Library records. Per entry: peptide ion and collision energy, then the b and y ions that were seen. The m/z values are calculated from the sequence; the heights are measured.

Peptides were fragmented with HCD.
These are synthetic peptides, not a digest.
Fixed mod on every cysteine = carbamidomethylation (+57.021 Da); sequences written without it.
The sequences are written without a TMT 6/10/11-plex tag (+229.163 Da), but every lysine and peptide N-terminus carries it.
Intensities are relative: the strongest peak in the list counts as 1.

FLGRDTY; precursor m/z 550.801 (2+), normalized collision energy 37
moz:182.0812, y:0.40, ann:y1
moz:283.1288, y:0.16, ann:y2
moz:352.2263, y:0.27, ann:b4++
moz:377.2386, y:0.47, ann:b1
moz:409.7397, y:1.00, ann:b5++
moz:460.2636, y:0.22, ann:b6++
moz:490.3227, y:0.38, ann:b2
moz:547.3442, y:0.34, ann:b3
moz:554.2569, y:0.04, ann:y4
moz:611.2784, y:0.17, ann:y5
moz:724.3624, y:0.24, ann:y6

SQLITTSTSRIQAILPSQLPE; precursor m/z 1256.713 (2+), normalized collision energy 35
moz:245.1132, y:0.80, ann:y2
moz:317.2022, y:0.22, ann:b1
moz:358.1973, y:0.10, ann:y3
moz:445.2608, y:0.44, ann:b2
moz:558.3448, y:0.55, ann:b3
moz:652.8722, y:0.06, ann:b10++
moz:670.3406, y:0.15, ann:y6
moz:671.4290, y:0.41, ann:b4
moz:772.4766, y:0.18, ann:b5
moz:773.4435, y:0.15, ann:b12++
moz:783.4247, y:0.08, ann:y7
moz:808.9621, y:0.34, ann:b13++
moz:865.5042, y:0.66, ann:b14++
moz:873.5243, y:0.08, ann:b6
moz:922.0461, y:0.83, ann:b15++
moz:960.5563, y:0.08, ann:b7
moz:970.5725, y:0.08, ann:b16++
moz:1014.0886, y:0.25, ann:b17++
moz:1061.6040, y:0.05, ann:b8
moz:1078.1178, y:1.00, ann:b18++
moz:1134.6599, y:0.43, ann:b19++
moz:1304.7372, y:0.04, ann:b10
moz:1639.9014, y:0.05, ann:y15
moz:1730.0010, y:0.11, ann:b14
moz:1740.9491, y:0.04, ann:y16
moz:1841.9967, y:0.09, ann:y17
moz:1843.0851, y:0.19, ann:b15

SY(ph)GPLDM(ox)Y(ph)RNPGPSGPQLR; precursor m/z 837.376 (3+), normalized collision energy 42
moz:175.1190, y:0.85, ann:y1
moz:288.2030, y:0.14, ann:y2
moz:317.2022, y:0.35, ann:b1
moz:454.7511, y:0.11, ann:y9++
moz:513.3143, y:0.25, ann:y4
moz:560.2319, y:0.18, ann:b2
moz:570.3358, y:0.27, ann:y5
moz:589.8231, y:0.14, ann:y11++
moz:617.2534, y:0.48, ann:b3
moz:657.3679, y:0.08, ann:y6
moz:711.3379, y:0.09, ann:y12++
moz:714.3062, y:0.08, ann:b4
moz:754.4206, y:0.39, ann:y7
moz:811.4421, y:0.30, ann:y8
moz:827.3902, y:0.23, ann:b5
moz:908.4948, y:1.00, ann:y9
moz:942.4171, y:0.49, ann:b6
moz:1022.5378, y:0.27, ann:y10

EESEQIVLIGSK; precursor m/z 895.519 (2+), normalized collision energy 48
moz:359.2128, y:0.98, ann:b1
moz:376.2757, y:0.34, ann:y1
moz:463.3078, y:0.17, ann:y2
moz:488.2554, y:0.69, ann:b2
moz:520.3292, y:0.42, ann:y3
moz:575.2874, y:0.39, ann:b3
moz:633.4133, y:0.16, ann:y4
moz:704.3300, y:0.71, ann:b4
moz:746.4974, y:0.08, ann:y5
moz:832.3886, y:1.00, ann:b5
moz:845.5658, y:0.04, ann:y6
moz:945.4727, y:0.31, ann:b6
moz:1044.5410, y:0.10, ann:b7
moz:1157.6251, y:0.02, ann:b8

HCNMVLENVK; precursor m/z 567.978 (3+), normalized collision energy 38
moz:184.1182, y:0.01, ann:b1++
moz:264.1335, y:0.05, ann:b2++
moz:321.1550, y:1.00, ann:b3++
moz:367.2291, y:0.07, ann:b1
moz:376.2757, y:0.36, ann:y1
moz:386.6752, y:0.36, ann:b4++
moz:436.2094, y:0.06, ann:b5++
moz:475.3441, y:0.13, ann:y2
moz:492.7515, y:0.01, ann:b6++
moz:527.2598, y:0.04, ann:b2
moz:589.3871, y:0.19, ann:y3
moz:641.3027, y:0.16, ann:b3
moz:718.4297, y:0.14, ann:y4
moz:772.3432, y:0.17, ann:b4
moz:831.5137, y:0.12, ann:y5
moz:871.4116, y:0.10, ann:b5
moz:930.5822, y:0.02, ann:y6
moz:984.4957, y:0.01, ann:b6

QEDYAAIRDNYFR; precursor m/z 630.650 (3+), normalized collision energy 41
moz:120.0811, y:0.28, ann:immonium F
moz:175.1190, y:0.67, ann:y1
moz:322.1874, y:0.06, ann:y2
moz:358.2288, y:0.05, ann:b1
moz:435.7145, y:0.02, ann:y6++
moz:485.2507, y:0.06, ann:y3
moz:487.2714, y:0.19, ann:b2
moz:492.2565, y:0.02, ann:y7++
moz:527.7751, y:0.04, ann:y8++
moz:563.2936, y:0.03, ann:y9++
moz:588.8141, y:0.02, ann:b8++
moz:599.2936, y:0.34, ann:y4
moz:602.2983, y:1.00, ann:b3
moz:644.8253, y:0.37, ann:y10++
moz:646.3276, y:0.15, ann:b9++
moz:702.3387, y:0.04, ann:y11++
moz:703.3491, y:0.21, ann:b10++
moz:714.3206, y:0.17, ann:y5
moz:765.3616, y:0.26, ann:b4
moz:784.8807, y:0.04, ann:b11++
moz:836.3987, y:0.22, ann:b5
moz:858.4150, y:0.05, ann:b12++
moz:907.4359, y:0.12, ann:b6
moz:1020.5200, y:0.02, ann:b7

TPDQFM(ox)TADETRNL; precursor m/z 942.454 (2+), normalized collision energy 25
moz:246.1448, y:0.03, ann:y2
moz:331.2179, y:1.00, ann:b1
moz:402.2459, y:0.02, ann:y3
moz:503.2936, y:0.47, ann:y4
moz:543.2976, y:0.99, ann:b3
moz:632.3362, y:0.58, ann:y5
moz:671.3562, y:0.08, ann:b4
moz:747.3632, y:0.06, ann:y6
moz:777.3486, y:0.34, ann:y13++
moz:818.4003, y:0.17, ann:y7
moz:819.8852, y:0.18, ann:b12++
moz:876.9067, y:0.16, ann:b13++
moz:919.4479, y:0.08, ann:y8
moz:965.4600, y:0.08, ann:b6
moz:1066.4834, y:0.07, ann:y9
moz:1137.5448, y:0.07, ann:b8
moz:1213.5518, y:0.04, ann:y10
moz:1252.5718, y:0.30, ann:b9
moz:1341.6104, y:0.32, ann:y11
moz:1381.6143, y:0.18, ann:b10
moz:1456.6373, y:0.03, ann:y12
moz:1553.6901, y:0.34, ann:y13